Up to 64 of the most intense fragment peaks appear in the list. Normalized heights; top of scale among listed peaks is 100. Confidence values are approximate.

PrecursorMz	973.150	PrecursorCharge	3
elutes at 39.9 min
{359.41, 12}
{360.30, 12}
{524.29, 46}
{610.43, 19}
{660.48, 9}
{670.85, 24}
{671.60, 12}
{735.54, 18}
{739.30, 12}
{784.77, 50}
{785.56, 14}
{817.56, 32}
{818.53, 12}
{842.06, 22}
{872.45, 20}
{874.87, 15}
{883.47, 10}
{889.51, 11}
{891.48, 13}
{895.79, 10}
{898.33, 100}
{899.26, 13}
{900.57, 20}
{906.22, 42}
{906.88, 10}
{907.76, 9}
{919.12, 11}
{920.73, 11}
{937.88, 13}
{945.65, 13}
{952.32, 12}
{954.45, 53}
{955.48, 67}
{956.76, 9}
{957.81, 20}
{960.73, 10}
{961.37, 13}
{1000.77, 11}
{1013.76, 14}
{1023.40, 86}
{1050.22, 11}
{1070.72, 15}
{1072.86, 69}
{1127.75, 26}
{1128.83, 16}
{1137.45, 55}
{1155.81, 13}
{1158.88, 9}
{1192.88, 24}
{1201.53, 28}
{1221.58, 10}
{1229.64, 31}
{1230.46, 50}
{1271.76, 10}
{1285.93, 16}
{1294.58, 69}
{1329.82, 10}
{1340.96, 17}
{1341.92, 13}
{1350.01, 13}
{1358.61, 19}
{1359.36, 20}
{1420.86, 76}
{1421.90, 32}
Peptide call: SLEEGQEVSFEIVEGN[+0.9840]RGPQASN[+0.9840]VVKL - 35%; alternatively SLEEGQEVSFEIVEGNRGPQ[+0.9840]ASN[+0.9840]VVKL - 20%; alternatively SLEEGQEVSFEIVEGNRGPQASN[+0.9840]VVKL with an M+1 precursor - 5%; alternatively SLEEGQEVSFEIVEGN[+0.9840]RGPQ[+0.9840]ASNVVKL - 5%
Peak identities under the best match: 359.41 [y3] | 660.48 [y6] | 956.76 [y9] | 1013.76 [y10] | 524.29 [y15 3+] | 842.06 [y16 2+] | 1023.40 [y19 2+] | 1072.86 [y20 2+] | 1137.45 [y21 2+] | 1201.53 [y22 2+] | 1294.58 [y24 2+] | 1359.36 [y25 2+] | 872.45 [b8] | 817.56 [b15 2+] | 874.87 [b16 2+] | 1329.82 [b25 2+] | 906.88 [y17 2+ or y25 3+] | 1230.46 [y23 2+ or b23 2+]

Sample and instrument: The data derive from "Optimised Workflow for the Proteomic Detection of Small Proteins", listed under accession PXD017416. The sample was taken from Bacillus subtilis subsp. subtilis str. 168. Sample details: strain: 168 trp+; material: cells (intracellular proteins); extract: Lys-C digest; method: LTQ Orbitrap Elite, CID. Precursor fragmentation: CID. The fragment scans are low resolution (about ±0.5 m/z).